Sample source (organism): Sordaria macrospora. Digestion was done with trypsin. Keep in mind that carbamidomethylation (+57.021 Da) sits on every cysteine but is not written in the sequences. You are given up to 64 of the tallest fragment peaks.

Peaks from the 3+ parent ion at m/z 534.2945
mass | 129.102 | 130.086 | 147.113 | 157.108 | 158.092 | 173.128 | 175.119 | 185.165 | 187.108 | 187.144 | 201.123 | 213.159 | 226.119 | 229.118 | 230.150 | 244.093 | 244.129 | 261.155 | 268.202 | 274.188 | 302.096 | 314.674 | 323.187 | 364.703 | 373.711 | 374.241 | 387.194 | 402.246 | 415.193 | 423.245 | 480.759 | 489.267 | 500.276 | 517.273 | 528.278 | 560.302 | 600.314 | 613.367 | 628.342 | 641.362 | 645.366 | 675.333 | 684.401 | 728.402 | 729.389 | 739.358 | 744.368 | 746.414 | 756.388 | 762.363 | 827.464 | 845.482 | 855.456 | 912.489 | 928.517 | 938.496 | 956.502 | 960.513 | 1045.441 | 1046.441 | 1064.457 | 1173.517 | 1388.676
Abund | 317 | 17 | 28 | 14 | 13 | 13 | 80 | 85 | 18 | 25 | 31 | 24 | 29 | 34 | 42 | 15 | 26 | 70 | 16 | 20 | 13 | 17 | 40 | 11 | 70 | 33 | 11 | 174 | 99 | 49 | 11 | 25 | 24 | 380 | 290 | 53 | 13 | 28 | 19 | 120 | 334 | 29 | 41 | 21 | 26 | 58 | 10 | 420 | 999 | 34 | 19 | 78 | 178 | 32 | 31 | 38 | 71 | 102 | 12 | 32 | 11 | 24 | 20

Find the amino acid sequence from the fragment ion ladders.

The precursor sits at m/z 534.2945 with charge 3+, so the neutral mass is 1599.862 Da.

Take water plus a proton (19.018) as the start and read the y series from the C-terminus:
y1 175.119: +156.101 = R
y2 274.188: +99.069 = V
y3 402.246: +128.058 = Q
y4 517.273: +115.027 = D
y5 645.366: +128.093 = K
y6 746.414: +101.048 = T
y7 845.482: +99.068 = V
y8 960.513: +115.031 = D
Going from the last y ion to the whole peptide (MH+): 640.36 = residues left unassigned

b series, N-terminal residue first, counted from a proton (1.007):
b? 415.193: +414.186 = residues left unassigned
b? 528.278: +113.085 = L/I
b? 641.362: +113.084 = L/I
b? 756.388: +115.026 = D
b? 855.456: +99.068 = V
b? 956.502: +101.046 = T

Sequence with mass gaps: (414.186 Da)LLDVTKDQVR. L is written for L/I.

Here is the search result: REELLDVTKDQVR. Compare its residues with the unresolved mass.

REE accounts for the 414.186 gap (calc. 414.186).
Peptide mass: 1599.858 Da (calculated).

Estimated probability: 99%
Interpreted peaks: 756.388: b6; 746.414: y6; 517.273: y4; 645.366: y5; 528.278: b4; 855.456: b7; 402.246: y3; 641.362: b5; 960.513: y8; 415.193: b3; 175.119: y1; 845.482: y7; 956.502: b8; 373.711: y6++; 739.358: b6-NH3; 423.245: y7++; 230.150: int TK; 323.187: y5++; 938.496: b8-H2O; 229.118: int LD; 201.123: int VT; 613.367: a5; 244.129: int KD; 729.389: y6-NH3; 728.402: y6-H2O; 274.188: y2; 827.464: a7; 628.342: y5-NH3; 314.674: y5-NH3++; 244.093: int DQ; 157.108: y1-H2O; 600.314: b10++; 173.128: int VT-CO; 158.092: y1-NH3; 364.703: y6-H2O++; 387.194: a3; 480.759: y8++